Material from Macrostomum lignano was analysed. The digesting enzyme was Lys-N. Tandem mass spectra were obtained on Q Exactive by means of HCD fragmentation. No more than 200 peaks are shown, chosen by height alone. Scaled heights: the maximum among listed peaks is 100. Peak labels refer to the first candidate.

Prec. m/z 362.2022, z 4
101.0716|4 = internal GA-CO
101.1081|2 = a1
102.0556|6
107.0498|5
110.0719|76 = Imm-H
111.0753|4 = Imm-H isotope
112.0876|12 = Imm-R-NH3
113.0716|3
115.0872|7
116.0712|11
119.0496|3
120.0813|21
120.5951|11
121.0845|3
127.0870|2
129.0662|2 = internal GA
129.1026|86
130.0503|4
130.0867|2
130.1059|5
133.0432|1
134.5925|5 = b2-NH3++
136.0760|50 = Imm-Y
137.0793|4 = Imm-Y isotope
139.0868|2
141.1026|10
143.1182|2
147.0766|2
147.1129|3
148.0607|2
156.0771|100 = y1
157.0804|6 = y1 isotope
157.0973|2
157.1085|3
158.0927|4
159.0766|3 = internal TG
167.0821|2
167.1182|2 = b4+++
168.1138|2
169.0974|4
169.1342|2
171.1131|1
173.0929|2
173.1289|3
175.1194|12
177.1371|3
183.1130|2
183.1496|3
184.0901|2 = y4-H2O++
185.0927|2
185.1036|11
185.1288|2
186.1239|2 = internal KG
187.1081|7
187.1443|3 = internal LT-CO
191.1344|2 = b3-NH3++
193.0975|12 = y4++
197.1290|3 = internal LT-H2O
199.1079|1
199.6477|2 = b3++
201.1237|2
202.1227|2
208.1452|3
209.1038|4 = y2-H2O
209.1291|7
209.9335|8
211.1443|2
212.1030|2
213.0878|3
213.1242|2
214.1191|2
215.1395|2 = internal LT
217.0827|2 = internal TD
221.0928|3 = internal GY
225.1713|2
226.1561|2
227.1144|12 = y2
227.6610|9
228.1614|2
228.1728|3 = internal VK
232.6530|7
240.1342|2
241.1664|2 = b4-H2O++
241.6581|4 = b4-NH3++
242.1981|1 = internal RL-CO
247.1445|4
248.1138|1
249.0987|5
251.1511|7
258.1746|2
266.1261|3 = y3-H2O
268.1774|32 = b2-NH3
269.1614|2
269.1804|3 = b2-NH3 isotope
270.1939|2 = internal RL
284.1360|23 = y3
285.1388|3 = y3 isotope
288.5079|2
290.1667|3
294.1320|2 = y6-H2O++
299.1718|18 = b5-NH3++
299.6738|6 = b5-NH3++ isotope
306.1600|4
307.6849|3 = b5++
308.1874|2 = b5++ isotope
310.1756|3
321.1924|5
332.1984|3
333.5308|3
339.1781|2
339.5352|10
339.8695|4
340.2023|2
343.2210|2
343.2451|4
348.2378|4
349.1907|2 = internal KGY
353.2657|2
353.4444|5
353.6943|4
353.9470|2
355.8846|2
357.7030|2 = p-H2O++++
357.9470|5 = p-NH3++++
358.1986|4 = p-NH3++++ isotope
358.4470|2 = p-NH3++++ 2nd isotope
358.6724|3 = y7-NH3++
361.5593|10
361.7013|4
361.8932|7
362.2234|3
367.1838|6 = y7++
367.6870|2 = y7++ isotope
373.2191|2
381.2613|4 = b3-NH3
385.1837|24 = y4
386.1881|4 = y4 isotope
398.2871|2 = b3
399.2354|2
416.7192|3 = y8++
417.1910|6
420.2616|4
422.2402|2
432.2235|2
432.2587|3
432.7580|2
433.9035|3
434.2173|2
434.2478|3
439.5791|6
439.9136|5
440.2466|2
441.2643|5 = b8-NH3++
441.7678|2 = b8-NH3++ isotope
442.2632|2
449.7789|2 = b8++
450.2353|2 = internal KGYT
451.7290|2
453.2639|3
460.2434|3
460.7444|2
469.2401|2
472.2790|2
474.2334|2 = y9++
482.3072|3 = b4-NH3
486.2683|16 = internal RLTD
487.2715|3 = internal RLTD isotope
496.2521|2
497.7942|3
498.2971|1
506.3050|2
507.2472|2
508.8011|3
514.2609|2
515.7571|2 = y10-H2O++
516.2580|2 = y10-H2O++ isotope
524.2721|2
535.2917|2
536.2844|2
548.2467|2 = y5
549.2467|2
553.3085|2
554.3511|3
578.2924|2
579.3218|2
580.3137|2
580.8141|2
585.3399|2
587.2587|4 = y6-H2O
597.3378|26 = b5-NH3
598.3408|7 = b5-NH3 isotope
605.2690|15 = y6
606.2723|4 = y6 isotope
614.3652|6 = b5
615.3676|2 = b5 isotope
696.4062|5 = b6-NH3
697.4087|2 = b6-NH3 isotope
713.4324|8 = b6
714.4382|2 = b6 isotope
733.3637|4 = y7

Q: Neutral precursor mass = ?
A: 1444.780 Da, obtained as 4 × (m/z − 1.00728).

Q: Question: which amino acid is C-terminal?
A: H (histidine).

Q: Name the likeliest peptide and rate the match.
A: KRLTDVKGYTGAH
Assignment confidence: 99%
Alternative assignments: none close

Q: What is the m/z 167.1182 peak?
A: It is b4+++ at m/z 167.1182: the first 4 residues (KRLT), charge 3+.

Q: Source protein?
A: ADF-H domain-containing protein (A0A1I8FKB1), residues 120 to 132 (shared; other genes: 5).

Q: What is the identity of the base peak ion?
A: m/z: 156.0771 | Ion: y1 | Description: the last residue (H), charge 1+

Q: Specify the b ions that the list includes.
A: b3, b4, b5, b6 and b8.